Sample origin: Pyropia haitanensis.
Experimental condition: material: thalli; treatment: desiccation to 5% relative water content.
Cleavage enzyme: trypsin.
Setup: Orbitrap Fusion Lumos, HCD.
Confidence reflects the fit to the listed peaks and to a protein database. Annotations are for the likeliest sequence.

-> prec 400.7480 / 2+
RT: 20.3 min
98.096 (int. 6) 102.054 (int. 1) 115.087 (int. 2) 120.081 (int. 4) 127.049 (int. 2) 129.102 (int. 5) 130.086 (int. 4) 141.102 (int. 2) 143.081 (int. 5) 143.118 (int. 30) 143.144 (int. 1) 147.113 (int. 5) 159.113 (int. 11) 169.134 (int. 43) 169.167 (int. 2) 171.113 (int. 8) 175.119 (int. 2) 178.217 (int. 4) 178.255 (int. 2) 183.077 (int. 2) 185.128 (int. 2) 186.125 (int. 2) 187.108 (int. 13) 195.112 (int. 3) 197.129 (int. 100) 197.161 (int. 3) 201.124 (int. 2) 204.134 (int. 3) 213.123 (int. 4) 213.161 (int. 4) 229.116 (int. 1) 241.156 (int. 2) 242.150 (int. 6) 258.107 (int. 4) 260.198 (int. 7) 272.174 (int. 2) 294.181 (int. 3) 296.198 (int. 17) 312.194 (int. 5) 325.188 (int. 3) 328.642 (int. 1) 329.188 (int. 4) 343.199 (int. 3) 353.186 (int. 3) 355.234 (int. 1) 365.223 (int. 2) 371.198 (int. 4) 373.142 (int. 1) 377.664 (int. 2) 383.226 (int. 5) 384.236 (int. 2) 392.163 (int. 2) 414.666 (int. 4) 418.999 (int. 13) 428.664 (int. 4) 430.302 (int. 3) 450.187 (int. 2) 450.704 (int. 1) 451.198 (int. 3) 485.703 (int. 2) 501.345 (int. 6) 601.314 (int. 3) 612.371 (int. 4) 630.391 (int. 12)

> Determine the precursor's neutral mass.
It is 799.481 Da, since (m/z − 1.00728) × 2 gives that value.

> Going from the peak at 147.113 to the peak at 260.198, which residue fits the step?
Observed 113.085, residue mass 113.084, matched to leucine or isoleucine (L/I).

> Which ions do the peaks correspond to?
- E immonium, 102.054
- y1-H2O, 129.102
- y1-NH3, 130.086
- a2, 143.118
- y1, 147.113
- b2, 171.113
- AGL internal, 242.150
- EAG internal, 258.107
- y2, 260.198
- a4, 343.199
- b4-H2O, 353.186
- AGLL internal, 355.234
- y7++, 365.223
- b4, 371.198
- y4, 430.302
- y5, 501.345
- y6-H2O, 612.371
- y6, 630.391

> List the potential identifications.
AVEAGLLK
Probability: 0.98
Could also be: none in contention

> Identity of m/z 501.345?
m/z 501.345, ion y5, the last 5 residues (AGLLK), charge 1+.

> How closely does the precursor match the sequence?
The calculated m/z equals 400.7475; accordingly, the error equals +1.4 ppm.

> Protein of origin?
Ferredoxin-dependent glutamate synthase (gltB, Q1XDB2, Pyropia yezoensis), residues 740 to 747 (not unique: other genes encoding it, 1).

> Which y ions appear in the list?
y1, y2, y4, y5, y6 and y7.